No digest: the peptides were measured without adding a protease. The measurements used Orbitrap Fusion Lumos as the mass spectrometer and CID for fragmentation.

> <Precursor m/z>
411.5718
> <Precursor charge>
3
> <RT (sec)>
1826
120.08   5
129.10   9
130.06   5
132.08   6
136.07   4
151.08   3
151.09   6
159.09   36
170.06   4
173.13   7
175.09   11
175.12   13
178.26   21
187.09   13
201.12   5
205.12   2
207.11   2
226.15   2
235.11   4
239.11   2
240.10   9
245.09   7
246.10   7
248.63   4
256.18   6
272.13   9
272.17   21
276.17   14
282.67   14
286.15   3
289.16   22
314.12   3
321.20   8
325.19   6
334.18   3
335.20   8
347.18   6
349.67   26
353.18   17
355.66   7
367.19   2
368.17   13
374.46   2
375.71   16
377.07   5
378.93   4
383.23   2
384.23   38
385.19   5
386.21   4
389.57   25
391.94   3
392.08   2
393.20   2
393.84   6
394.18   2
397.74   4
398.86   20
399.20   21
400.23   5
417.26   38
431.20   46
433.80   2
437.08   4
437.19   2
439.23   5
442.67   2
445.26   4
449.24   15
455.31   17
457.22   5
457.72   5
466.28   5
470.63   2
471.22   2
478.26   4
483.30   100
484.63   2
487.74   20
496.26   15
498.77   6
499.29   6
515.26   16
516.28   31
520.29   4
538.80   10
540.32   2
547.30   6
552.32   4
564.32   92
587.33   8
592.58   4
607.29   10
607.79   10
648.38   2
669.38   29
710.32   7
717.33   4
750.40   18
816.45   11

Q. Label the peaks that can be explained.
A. b2-NH3++ (120.08), immonium W (159.09), y1+ (175.12), b2+ (256.18), y2-NH3+ (272.13), int FK (276.17), y4++ (282.67), int VW (286.15), y2+ (289.16), b5++ (335.20), y5-NH3++ (367.19), y5++ (375.71), b3+ (384.23), y3-NH3+ (400.23), y3+ (417.26), a4+ (455.31), b4-NH3+ (466.28), b4+ (483.30), y8++ (538.80), y4-NH3+ (547.30), y4+ (564.32), b5+ (669.38), y5+ (750.40), b6+ (816.45)

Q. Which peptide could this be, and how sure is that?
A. RVQVWFKNR
Estimated confidence: secure

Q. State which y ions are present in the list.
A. y1, y2, y3, y4, y5 and y8.

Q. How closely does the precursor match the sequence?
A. The calculated m/z equals 411.5719; accordingly, the error equals -0.2 ppm.

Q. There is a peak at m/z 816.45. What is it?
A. You are looking at b6+ at m/z 816.45, which corresponds to the first 6 residues (RVQVWF), charge 1+.

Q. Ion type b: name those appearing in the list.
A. b2, b3, b4, b5 and b6.